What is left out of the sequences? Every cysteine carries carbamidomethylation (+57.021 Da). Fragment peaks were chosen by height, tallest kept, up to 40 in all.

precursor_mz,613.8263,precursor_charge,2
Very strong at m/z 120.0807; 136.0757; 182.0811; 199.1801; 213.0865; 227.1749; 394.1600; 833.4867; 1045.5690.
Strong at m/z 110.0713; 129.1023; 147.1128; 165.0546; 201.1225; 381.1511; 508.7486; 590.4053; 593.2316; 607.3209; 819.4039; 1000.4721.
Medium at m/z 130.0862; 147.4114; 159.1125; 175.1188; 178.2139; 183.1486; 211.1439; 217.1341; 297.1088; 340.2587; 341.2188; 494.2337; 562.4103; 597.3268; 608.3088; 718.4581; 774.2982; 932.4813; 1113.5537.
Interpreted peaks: 182.08 y1, 297.11 y2, 394.16 y3, 774.30 y7, 1000.47 y9, 1113.55 y10, 227.17 b2, 340.26 b3, 590.41 b5, 718.46 b7, 833.49 b8, 1045.57 b10, 199.18 a2, 562.41 a5, 213.09 int. DP, 381.15 int. HGAD, 110.07 H immonium, 136.08 Y immonium
Best match: LLLLHGADPDY
Chance of being right: 0.99
Also possible: none found
Modified residues: none; Monoisotopic mass: 1225.6343 Da; Mass error: +3.1 ppm; Explained intensity: 63%; Bond coverage: 9 of 10; Measured neutral mass: 1225.638 Da; Specificity: one end was not made by the enzyme; Residues whose order the peaks leave open: G6-A7

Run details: Sample conditions: run type: standard; material: synthetic tryptic peptide pool. These are HCD spectra acquired on Orbitrap Fusion ETD. These are synthetic peptides, not a digest.